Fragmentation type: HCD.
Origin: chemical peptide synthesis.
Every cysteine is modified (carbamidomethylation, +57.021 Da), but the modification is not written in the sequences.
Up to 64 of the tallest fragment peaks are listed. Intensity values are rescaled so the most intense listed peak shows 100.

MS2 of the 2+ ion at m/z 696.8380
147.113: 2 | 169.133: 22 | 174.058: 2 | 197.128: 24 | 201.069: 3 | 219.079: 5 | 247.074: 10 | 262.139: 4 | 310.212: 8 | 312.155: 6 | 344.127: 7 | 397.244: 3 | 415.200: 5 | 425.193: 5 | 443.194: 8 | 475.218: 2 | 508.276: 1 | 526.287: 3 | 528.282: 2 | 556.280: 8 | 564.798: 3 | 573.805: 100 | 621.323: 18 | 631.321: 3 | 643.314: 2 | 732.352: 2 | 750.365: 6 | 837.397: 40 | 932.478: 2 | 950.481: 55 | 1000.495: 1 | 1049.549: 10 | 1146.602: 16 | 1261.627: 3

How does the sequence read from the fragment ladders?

Precursor m/z 696.8380 at 2+ works out to 1391.661 Da neutral mass.

y-ion ladder, read starting at the C-terminus, from H2O plus a proton (19.018):
y1 147.113: +128.095 = K
y2 262.139: +115.026 = D
y? 621.323: +359.184 = a gap, left open
y? 750.365: +129.042 = E
y? 837.397: +87.032 = S
y? 950.481: +113.084 = L/I
y? 1049.549: +99.068 = V
y? 1146.602: +97.053 = P
y? 1261.627: +115.025 = D
Taking the last y ion from MH+ leaves 131.04 = M

b ions read from the N-terminal end; the starting point is a proton (1.007):
b2 247.074: +246.067 = a gap (could be D + M, in either order)
b3 344.127: +97.053 = P
b4 443.194: +99.067 = V
b5 556.280: +113.086 = L/I
b6 643.314: +87.034 = S

The steps fix MDPVLSE<359.184>DK, where a mass stands for residues that they leave open. L = Leu or Ile.

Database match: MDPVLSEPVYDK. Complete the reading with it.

359.184 Da is PVY, whose residues add up to 359.185.
Total: 1391.664 Da calculated, 1391.661 Da from the precursor.

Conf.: 0.99
Ion assignments:
m/z 147.113: y1
m/z 169.133: int(PV-CO)
m/z 197.128: int(PV)
m/z 219.079: a2
m/z 247.074: b2
m/z 262.139: y2
m/z 310.212: int(PVL)
m/z 312.155: int(DPV)
m/z 344.127: b3
m/z 397.244: int(PVLS)
m/z 415.200: a4
m/z 443.194: b4
m/z 475.218: int(PVYD)
m/z 526.287: int(PVLSE)
m/z 528.282: a5
m/z 556.280: b5
m/z 564.798: y10-H2O++
m/z 573.805: y10++
m/z 621.323: y5
m/z 631.321: y11++
m/z 643.314: b6
m/z 732.352: y6-H2O
m/z 750.365: y6
m/z 837.397: y7
m/z 932.478: y8-H2O
m/z 950.481: y8
m/z 1049.549: y9
m/z 1146.602: y10
m/z 1261.627: y11